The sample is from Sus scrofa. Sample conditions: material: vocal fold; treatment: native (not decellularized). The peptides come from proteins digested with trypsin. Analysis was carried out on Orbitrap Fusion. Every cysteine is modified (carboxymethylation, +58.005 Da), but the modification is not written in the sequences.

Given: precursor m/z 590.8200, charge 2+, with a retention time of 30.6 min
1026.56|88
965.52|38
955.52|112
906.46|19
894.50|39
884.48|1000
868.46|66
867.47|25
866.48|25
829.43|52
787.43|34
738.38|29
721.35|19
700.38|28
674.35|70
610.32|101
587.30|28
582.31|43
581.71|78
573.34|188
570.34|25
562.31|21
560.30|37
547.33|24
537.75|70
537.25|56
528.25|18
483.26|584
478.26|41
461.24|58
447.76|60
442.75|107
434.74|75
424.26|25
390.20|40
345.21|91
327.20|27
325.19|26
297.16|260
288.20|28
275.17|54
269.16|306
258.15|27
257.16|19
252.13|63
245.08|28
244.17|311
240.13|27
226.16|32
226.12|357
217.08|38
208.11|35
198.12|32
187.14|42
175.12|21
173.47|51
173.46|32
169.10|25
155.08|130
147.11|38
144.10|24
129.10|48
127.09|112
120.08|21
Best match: GPAAPLNVADQK (0.99)
Mods: none; Chemical formula: C51H85N15O17; Mass error: +0.6 ppm; Share of listed intensity explained: 60%; Bonds covered: 11 of 11; Observed mass: 1179.625 Da; Residues whose order the peaks leave open: none
Explained peaks:
1026.56|88 = y_10
965.52|38 = n/a
955.52|112 = y_9
906.46|19 = b_10
894.50|39 = n/a
884.48|1000 = y_8
868.46|66 = n/a
867.47|25 = y_8-NH3
866.48|25 = y_8-H2O
829.43|52 = n/a
787.43|34 = y_7
738.38|29 = n/a
721.35|19 = n/a
700.38|28 = n/a
674.35|70 = y_6
610.32|101 = int PLNVAD
587.30|28 = n/a
582.31|43 = prec-NH3^2
581.71|78 = n/a
573.34|188 = n/a
570.34|25 = n/a
562.31|21 = y_11^2
560.30|37 = y_5
547.33|24 = n/a
537.75|70 = n/a
537.25|56 = n/a
528.25|18 = n/a
483.26|584 = n/a
478.26|41 = y_9^2
461.24|58 = y_4
447.76|60 = n/a
442.75|107 = y_8^2
434.74|75 = n/a
424.26|25 = int PLNV
390.20|40 = y_3
345.21|91 = n/a
327.20|27 = int LNV
325.19|26 = int PLN
297.16|260 = b_4
288.20|28 = n/a
275.17|54 = y_2
269.16|306 = a_4
258.15|27 = y_2-NH3
257.16|19 = y_2-H2O
252.13|63 = n/a
245.08|28 = n/a
244.17|311 = n/a
240.13|27 = int PAA
226.16|32 = n/a
226.12|357 = b_3
217.08|38 = n/a
208.11|35 = b_3-H2O
198.12|32 = a_3
187.14|42 = n/a
175.12|21 = n/a
173.47|51 = n/a
173.46|32 = n/a
169.10|25 = int PA
155.08|130 = b_2
147.11|38 = y_1
144.10|24 = n/a
129.10|48 = y_1-H2O
127.09|112 = a_2
120.08|21 = n/a